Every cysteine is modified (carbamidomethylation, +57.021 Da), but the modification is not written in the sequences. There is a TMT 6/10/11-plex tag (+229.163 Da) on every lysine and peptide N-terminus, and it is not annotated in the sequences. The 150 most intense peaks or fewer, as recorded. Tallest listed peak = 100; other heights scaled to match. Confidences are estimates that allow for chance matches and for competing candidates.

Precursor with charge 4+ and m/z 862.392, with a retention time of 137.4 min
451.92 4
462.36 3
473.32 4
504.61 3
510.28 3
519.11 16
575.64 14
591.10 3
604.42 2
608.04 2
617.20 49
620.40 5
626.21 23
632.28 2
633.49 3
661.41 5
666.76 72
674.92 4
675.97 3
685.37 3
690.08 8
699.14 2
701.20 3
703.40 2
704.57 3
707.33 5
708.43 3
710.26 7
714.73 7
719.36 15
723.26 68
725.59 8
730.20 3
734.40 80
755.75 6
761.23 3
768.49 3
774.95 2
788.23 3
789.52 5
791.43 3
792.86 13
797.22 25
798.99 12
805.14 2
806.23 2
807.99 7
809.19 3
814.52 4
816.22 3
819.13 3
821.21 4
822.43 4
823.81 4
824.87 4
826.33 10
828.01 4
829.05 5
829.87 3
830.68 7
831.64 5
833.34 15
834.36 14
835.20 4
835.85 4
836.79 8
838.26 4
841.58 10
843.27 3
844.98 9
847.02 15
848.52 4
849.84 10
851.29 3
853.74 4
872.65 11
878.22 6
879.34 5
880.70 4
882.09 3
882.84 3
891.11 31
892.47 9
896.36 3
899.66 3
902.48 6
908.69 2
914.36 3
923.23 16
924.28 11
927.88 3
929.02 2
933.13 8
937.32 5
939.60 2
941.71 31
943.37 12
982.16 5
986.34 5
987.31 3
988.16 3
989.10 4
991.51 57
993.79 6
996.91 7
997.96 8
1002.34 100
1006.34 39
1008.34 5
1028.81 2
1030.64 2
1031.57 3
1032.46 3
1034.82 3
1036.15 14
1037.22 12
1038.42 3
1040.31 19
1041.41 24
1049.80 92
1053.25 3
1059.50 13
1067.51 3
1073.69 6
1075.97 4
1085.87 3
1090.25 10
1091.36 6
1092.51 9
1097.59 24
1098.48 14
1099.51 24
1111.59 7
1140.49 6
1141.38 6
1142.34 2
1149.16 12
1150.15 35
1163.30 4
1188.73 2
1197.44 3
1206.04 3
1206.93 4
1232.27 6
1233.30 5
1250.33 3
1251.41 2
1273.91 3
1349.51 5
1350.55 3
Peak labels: 473.32 (y4), 620.40 (y5), 707.33 (y6), 708.43 (y6 iso1), 891.11 (y16^2), 923.23 (b6), 924.28 (b6 iso1), 941.71 (y17^2), 1002.34 (b16^2), 1006.34 (y18^2), 1049.80 (y19^2), 1090.25 (b18-H2O^2 or y20-H2O^2)
Candidates:
#1 DNSDFDLLTVSETANEPPQDEGNSFNSPR plus a sodium ion in place of a proton (+21.982 Da), site not determined, 0.90
Species: Homo sapiens
Precursor neutral mass: 3445.539 Da

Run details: The sample was obtained from Homo sapiens. Proteolytic enzyme: trypsin. Instrument: Orbitrap Fusion; fragmentation: CID. Fragment masses are of low resolution, good to about 0.5 m/z.